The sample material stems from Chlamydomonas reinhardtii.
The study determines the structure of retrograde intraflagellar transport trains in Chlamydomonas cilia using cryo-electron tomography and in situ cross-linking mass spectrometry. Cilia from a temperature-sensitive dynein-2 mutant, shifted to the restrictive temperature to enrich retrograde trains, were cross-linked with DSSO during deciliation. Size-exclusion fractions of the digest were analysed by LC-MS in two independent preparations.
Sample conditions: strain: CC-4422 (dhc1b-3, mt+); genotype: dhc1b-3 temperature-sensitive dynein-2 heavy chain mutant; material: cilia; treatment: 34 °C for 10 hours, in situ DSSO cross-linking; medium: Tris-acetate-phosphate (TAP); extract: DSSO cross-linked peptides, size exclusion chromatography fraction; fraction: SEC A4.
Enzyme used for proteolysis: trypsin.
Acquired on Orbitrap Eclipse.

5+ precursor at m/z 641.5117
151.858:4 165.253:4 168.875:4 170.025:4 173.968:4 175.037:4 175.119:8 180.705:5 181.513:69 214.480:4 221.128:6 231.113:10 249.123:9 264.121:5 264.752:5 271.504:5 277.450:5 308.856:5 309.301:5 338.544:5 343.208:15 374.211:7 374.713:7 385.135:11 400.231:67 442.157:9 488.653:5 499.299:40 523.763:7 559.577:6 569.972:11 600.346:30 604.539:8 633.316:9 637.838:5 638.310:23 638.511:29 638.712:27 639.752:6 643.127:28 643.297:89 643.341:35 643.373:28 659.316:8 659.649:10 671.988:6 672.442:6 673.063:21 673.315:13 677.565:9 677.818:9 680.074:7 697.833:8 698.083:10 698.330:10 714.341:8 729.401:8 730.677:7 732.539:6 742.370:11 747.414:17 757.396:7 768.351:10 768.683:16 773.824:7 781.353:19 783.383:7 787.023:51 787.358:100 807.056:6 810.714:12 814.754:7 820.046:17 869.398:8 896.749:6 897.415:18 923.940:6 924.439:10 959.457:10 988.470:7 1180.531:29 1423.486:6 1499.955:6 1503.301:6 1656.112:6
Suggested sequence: FGNHSVVPAHFAVTHDEAGPDDGVFTVGPAR
How sure: about even
Neutral mass: 3202.522 Da
Annotation: {"y1": 175.119, "y3": 343.208, "y7^2": 374.211, "y4": 400.231, "y5": 499.299, "b10^2": 523.763, "y6": 600.346, "y7-H2O": 729.401, "y7": 747.414}